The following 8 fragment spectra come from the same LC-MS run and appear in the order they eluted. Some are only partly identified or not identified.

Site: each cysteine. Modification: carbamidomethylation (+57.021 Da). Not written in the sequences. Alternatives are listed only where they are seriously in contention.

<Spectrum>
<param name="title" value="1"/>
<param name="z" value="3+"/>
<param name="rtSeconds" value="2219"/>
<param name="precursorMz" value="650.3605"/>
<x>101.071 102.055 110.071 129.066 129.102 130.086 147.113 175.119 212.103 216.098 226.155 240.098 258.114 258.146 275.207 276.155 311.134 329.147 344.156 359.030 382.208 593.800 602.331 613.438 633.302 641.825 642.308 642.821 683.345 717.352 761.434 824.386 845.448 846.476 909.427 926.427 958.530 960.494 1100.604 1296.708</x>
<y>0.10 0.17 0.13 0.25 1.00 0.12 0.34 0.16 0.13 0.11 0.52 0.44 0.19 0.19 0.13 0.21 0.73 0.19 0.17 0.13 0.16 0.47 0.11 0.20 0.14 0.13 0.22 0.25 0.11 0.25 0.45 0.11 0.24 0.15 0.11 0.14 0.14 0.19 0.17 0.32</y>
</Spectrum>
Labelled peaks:
- y1, 147.113
- y2, 275.207
- y5, 613.438
- y10, 1100.604
- y12, 1296.708
- y14²⁺, 761.434
- y16²⁺, 846.476
- b3, 329.147
- b14²⁺, 717.352
- y1-H2O, 129.102
- y1-NH3, 130.086
- b2-H2O, 240.098
- b3-H2O, 311.134
- a1, 102.055
- Q immonium, 101.071
Leading candidate: EQAVPKPVGGEDEPVK(+14.02)KK 75%

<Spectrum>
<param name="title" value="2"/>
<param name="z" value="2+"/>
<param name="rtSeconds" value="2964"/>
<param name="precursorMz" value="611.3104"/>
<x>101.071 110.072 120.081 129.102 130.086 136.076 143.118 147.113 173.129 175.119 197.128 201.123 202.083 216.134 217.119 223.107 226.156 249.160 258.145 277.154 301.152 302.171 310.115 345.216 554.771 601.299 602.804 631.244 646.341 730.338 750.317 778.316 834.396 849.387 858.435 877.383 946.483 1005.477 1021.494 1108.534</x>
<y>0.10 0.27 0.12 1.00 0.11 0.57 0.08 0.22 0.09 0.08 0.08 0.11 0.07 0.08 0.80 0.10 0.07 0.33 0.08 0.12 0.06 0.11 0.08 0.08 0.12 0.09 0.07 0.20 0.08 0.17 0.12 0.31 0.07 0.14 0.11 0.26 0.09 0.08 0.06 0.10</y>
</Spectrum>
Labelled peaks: nothing assigned
Leading candidate: unknown

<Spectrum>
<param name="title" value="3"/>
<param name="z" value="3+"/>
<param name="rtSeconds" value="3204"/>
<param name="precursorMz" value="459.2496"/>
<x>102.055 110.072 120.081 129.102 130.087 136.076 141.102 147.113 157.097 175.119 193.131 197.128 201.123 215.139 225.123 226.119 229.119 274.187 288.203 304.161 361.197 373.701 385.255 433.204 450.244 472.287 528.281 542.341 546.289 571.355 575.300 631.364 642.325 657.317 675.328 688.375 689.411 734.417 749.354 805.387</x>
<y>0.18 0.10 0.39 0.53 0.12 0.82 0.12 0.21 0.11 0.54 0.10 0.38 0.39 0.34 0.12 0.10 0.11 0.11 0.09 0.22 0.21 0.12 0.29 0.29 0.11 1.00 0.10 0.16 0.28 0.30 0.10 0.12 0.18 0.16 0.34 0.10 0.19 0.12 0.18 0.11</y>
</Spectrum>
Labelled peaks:
- y1, 175.119
- y2, 288.203
- y3, 385.255
- y3²⁺, 193.131
- y4, 472.287
- y5, 571.355
- y6, 734.417
- b5, 528.281
- b6, 642.325
- b7, 805.387
- b2-NH3, 226.119
- Y immonium, 136.076
Leading candidate: NKD(+14.02)GVNYVSPIR 85%

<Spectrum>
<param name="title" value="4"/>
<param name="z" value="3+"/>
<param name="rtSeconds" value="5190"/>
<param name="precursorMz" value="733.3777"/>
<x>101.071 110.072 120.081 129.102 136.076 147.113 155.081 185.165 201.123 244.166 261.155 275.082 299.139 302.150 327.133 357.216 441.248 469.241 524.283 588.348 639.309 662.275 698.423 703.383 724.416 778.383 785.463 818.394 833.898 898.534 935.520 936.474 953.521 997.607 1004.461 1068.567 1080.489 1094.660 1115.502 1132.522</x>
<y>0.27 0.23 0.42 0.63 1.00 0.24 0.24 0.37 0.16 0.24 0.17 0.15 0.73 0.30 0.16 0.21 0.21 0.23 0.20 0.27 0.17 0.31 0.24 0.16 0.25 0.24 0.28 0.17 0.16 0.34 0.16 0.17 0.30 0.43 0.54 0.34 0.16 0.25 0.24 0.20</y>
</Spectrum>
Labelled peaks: nothing assigned
Leading candidate: no reliable match

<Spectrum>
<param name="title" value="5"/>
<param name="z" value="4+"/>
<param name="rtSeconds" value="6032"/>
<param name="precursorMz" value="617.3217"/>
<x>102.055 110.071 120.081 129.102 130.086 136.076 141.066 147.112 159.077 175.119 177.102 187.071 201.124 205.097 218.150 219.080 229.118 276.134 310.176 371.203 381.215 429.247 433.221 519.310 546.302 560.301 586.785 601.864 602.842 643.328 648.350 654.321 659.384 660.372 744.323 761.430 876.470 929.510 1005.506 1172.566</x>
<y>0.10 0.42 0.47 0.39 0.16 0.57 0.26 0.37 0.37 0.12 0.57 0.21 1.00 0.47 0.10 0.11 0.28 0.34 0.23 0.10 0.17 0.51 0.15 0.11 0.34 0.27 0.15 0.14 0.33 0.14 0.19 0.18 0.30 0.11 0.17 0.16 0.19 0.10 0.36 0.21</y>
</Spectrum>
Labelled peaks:
- y1, 147.112
- y2, 310.176
- y3, 381.215
- y11²⁺, 601.864
- y12²⁺, 659.384
- y16²⁺, 929.510
- b2, 187.071
- y1-H2O, 129.102
- y1-NH3, 130.086
- a2, 159.077
- E immonium, 102.055
- H immonium, 110.071
- Y immonium, 136.076
Leading candidate: GEN(+0.98)GLHYTYLDTVGRPVIVAYK 80%

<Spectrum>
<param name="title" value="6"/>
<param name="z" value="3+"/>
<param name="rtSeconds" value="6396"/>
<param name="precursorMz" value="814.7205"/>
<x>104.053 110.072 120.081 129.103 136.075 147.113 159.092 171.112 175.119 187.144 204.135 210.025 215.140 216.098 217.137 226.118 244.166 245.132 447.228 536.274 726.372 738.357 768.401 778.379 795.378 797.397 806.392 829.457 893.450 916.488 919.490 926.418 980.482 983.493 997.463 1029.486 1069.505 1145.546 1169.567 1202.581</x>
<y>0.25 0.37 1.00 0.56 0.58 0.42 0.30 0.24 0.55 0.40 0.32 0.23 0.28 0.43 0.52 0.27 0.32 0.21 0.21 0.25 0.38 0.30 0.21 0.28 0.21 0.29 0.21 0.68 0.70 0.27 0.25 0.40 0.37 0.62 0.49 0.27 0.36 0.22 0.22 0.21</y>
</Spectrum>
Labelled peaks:
- y1, 175.119
- y4, 536.274
- y7, 893.450
- y7²⁺, 447.228
- y8, 980.482
- b4²⁺, 226.118
- b7, 738.357
- b8, 795.378
- b9, 926.418
- b10, 997.463
- y6-H2O, 778.379
- y7-CH4SO, 829.457
- y8-CH4SO, 916.488
- int(TN), 216.098
- M immonium, 104.053
- H immonium, 110.072
- F immonium, 120.081
- Y immonium, 136.075
Leading candidate: ALEHGMVGMAFTNTSPLM(+15.99)YPTR at M+2 80%; ALEHGMVGMAFTNTSP(+15.99)LMYPTR at M+2 5%

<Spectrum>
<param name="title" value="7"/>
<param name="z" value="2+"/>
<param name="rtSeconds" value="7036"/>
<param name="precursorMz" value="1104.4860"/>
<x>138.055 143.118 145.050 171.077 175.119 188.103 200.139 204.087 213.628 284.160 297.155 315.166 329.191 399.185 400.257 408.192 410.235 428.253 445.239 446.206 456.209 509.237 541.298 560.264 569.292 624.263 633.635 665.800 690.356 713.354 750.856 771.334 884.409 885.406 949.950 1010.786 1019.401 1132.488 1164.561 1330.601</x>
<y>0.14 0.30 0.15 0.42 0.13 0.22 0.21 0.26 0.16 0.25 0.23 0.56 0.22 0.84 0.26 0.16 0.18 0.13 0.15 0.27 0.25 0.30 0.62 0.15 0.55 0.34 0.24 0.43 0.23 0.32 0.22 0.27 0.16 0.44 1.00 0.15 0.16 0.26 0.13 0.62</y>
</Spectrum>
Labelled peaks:
- y3, 408.192
- y4, 509.237
- y5, 624.263
- y6, 771.334
- y7, 884.409
- b3, 315.166
- b4, 428.253
- y4-CH4SO, 445.239
- y5-CH4SO, 560.264
- b3-H2O, 297.155
- b4-H2O, 410.235
- a4, 400.257
- y7 13C, 885.406
Leading candidate: ISNITEEEYDELFDTNM(+15.99)K at M+1 90%

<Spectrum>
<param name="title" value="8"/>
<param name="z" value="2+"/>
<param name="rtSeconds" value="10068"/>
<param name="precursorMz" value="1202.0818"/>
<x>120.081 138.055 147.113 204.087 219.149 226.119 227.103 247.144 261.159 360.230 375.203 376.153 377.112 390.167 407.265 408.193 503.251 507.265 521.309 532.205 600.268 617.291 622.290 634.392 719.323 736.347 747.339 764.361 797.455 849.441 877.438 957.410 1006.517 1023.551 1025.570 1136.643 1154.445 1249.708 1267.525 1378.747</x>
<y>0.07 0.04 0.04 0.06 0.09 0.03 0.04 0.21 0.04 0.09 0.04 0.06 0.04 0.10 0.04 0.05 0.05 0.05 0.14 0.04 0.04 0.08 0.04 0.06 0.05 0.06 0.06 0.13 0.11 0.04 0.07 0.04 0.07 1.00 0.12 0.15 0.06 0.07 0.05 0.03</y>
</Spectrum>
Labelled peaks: nothing assigned
Leading candidate: not identified

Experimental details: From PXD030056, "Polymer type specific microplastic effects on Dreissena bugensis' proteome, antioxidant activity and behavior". The sample derives from Dreissena rostriformis bugensis. Digestive gland lysed in urea/thiourea/CHAPS buffer, sonicated, reduced, alkylated and trypsin-digested in solution; nano-LC on PepMap C18 (50 cm) with 170 min gradient; Q Exactive HF-X data-dependent acquisition, top 15. Conditions of this sample: material: digestive gland. Digestion protease: trypsin. Data were collected on Q Exactive HF-X.